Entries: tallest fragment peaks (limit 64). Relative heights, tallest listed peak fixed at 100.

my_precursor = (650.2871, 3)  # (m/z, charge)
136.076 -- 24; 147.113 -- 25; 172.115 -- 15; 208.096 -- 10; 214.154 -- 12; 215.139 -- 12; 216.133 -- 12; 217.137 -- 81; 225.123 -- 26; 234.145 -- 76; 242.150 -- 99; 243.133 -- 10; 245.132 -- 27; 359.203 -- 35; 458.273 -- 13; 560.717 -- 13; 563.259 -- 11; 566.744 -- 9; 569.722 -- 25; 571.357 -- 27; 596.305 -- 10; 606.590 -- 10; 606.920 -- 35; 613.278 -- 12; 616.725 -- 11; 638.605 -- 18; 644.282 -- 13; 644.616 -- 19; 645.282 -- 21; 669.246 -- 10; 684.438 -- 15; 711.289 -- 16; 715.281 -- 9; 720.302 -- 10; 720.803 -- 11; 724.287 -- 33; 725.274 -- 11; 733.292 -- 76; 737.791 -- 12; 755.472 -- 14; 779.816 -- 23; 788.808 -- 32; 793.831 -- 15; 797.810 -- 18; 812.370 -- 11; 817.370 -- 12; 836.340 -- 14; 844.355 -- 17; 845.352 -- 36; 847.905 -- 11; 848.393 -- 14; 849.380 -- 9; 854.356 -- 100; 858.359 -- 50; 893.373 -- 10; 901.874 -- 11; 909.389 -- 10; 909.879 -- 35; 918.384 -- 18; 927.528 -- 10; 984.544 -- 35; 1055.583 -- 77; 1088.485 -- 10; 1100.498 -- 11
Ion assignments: y15²⁺ at 854.356; b2 at 242.150; y2 at 234.145; y13²⁺ at 733.292; y15-H2O²⁺ at 845.352; y16-NH3²⁺ at 909.879; y13-H2O²⁺ at 724.287; y14-H2O²⁺ at 788.808; b2-NH3 at 225.123; y1 at 147.113; Imm-Y at 136.076; p-NH3³⁺ at 644.616; y16²⁺ at 918.384; y14²⁺ at 797.810; p-H2O³⁺ at 644.282; int. IE-CO at 215.139; a2 at 214.154; y2-H2O at 216.133; y7 at 817.370; y10 at 1100.498; int. IE at 243.133
Top hit: LQIEPTEPGEGYSFESK, carrying a calcium ion in place of two protons (+37.947 Da) at an undetermined site
Conf.: highly likely, 90%
Source protein: Elongation factor G (fusA, A1B023); Protein positions: 527-543

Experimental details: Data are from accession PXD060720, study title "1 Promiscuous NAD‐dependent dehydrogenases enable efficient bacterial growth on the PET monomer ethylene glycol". Sample species: Paracoccus denitrificans SD1. Protease for the digest: trypsin. Note that the data were acquired on Orbitrap Exploris 480 with HCD fragmentation.